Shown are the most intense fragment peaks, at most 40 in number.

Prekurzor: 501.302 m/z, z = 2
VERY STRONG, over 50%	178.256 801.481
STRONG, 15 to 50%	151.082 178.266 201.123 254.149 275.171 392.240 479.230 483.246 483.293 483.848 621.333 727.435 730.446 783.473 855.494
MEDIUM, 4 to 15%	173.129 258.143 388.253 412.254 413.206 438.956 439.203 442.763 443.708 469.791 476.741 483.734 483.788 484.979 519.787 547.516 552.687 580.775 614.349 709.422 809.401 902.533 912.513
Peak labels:
ion	m/z
y2	275.171
y3	388.253
y6	730.446
y7	801.481
y8	902.533
b2	201.123
b6	614.349
b7	727.435
b8	855.494
y2-NH3	258.143
y7-H2O	783.473
y7-H2O 2+	392.240
y8-H2O 2+	442.763
b3-H2O	254.149
b7-H2O	709.422
a2	173.129
internal QLIQ	483.293
Leading candidate: VTATQLIQK
Conf.: 0.99
Modifications: none
Calculated mass: 1000.5917 Da
Explained intensity: 49%
Backbone bonds with an ion: 6 of 8
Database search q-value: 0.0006
Protein: Lipopolysaccharide-responsive and beige-like anchor protein (LRBA, P50851)
Location: 1948-1956
Protein's organism: Homo sapiens
Order not fixed by the main ion series: T4-L6

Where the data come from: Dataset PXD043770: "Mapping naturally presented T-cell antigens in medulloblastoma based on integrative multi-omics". The sample was sourced from Homo sapiens. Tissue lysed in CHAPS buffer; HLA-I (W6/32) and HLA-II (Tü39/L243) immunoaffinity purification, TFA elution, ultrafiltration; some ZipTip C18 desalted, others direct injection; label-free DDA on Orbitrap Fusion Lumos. The analysis was done without digesting the sample with a protease. Spectra from Orbitrap Fusion Lumos, fragmentation method CID.